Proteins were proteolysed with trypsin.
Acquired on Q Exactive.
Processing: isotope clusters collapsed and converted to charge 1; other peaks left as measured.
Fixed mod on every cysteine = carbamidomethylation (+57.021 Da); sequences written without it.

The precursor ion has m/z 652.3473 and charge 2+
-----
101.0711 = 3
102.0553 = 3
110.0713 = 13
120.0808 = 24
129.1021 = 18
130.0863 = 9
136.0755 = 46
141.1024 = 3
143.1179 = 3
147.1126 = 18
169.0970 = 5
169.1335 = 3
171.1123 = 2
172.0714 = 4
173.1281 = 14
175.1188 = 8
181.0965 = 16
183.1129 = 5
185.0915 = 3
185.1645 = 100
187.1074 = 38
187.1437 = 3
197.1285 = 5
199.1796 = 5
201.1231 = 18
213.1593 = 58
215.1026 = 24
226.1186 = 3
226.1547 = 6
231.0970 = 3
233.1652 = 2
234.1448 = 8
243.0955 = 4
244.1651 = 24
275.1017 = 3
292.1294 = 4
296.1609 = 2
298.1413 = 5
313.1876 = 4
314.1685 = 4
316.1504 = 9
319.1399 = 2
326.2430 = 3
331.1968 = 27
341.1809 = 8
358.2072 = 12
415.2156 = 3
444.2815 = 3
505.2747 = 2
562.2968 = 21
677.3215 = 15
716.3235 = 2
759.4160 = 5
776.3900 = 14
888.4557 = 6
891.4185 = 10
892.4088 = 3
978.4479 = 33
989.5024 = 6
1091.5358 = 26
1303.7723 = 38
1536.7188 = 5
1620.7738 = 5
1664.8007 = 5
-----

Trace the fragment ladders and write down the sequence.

Since the precursor at m/z 652.3473 has charge 2+, its neutral mass is 1302.680 Da.

Reading the y ions from the C-terminus, with water plus a proton (19.018) as the start:
y1 147.1126: +128.0948 = K
y2 244.1651: +97.0525 = P
y3 358.2072: +114.0421 = N
y4 505.2747: +147.0675 = F
y5 562.2968: +57.0221 = G
y6 677.3215: +115.0247 = D
y7 776.3900: +99.0685 = V
y8 891.4185: +115.0285 = D
y9 978.4479: +87.0294 = S
y10 1091.5358: +113.0879 = L/I
From: last y ion; to: whole peptide (MH+); difference: 212.15 = perhaps L/I + V (order unknown)

Stepping through the b ions from the N-terminus, beginning from a proton (1.007):
b2 213.1593: +212.1520 = perhaps L/I + V (order unknown)
b3 326.2430: +113.0837 = L/I

From these steps alone: (212.1520 Da)LSDVDGFNPK. L = Leu or Ile.

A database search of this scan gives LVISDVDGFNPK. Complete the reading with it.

The gap of 212.1520 is LV, calculated 212.152.
Its calculated mass is 1302.682 Da, and the precursor gives 1302.680.

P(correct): 99%
Peak annotations:
147.1126,y1
244.1651,y2
358.2072,y3
505.2747,y4
562.2968,y5
677.3215,y6
776.3900,y7
891.4185,y8
978.4479,y9
1091.5358,y10
213.1593,b2
326.2430,b3
129.1021,y1-H2O
130.0863,y1-NH3
226.1547,y2-H2O
341.1809,y3-NH3
185.1645,a2
173.1281,internal IS-CO
183.1129,internal IS-H2O
187.1074,internal DV-CO
201.1231,internal IS
215.1026,internal DV
298.1413,internal ISD-H2O
316.1504,internal ISD
319.1399,internal GFN
415.2156,internal VISD
120.0808,imm. F